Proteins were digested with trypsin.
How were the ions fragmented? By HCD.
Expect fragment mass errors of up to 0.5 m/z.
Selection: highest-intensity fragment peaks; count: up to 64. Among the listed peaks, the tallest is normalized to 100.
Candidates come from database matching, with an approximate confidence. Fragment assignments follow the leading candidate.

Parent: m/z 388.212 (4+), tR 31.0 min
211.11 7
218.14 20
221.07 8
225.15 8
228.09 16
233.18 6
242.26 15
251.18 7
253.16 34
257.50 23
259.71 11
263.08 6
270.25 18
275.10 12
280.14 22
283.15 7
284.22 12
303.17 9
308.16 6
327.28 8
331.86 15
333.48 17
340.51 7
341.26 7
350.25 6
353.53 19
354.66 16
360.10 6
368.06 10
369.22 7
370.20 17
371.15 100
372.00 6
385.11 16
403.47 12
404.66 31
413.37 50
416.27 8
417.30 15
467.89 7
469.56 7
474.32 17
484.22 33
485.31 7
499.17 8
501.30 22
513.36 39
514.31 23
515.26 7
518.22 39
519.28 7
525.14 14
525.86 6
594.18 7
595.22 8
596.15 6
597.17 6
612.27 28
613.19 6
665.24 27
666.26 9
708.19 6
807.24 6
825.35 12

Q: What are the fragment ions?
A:
303.17: y2 +KR
417.30: y3 +N
518.22: y4 +T
259.71: y4++
665.24: y5 +F
825.35: y6 +C[Carbamidomethyl]
413.37: y6++
484.22: b4
612.27: b5 +Q
595.22: b5-NH3
341.26: a3
485.31: b4 M+1
519.28: y4 M+1
613.19: b5 M+1
666.26: y5 M+1

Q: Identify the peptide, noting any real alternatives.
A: LRVDQIC[Carbamidomethyl]FTNKR
Posterior probability: 99%

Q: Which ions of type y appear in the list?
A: y2, y3, y4, y5 and y6.

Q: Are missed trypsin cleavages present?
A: Yes, 2; the enzyme did not cut after R2 and K11.